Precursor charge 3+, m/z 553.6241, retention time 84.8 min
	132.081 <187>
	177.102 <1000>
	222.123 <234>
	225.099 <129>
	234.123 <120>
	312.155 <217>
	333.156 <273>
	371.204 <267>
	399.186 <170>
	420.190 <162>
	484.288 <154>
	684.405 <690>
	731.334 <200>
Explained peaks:
177.102: a1
225.099: internal HS
312.155: internal PVD
333.156: b2
371.204: y3
399.186: internal SPVD
420.190: b3
484.288: y4
684.405: y6
731.334: b6
Best candidate: [+57.0215]-FQSPVDMLSILHSK (confidence 40%)

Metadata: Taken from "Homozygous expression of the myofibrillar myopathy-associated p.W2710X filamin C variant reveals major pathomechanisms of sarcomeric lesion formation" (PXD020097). The sample was taken from Mus musculus. Experimental condition: material: soleus muscle fiber sarcoplasm, laser-microdissected; extract: tryptic digest. Peptides were generated by digestion with trypsin. Source instrument: Q Exactive.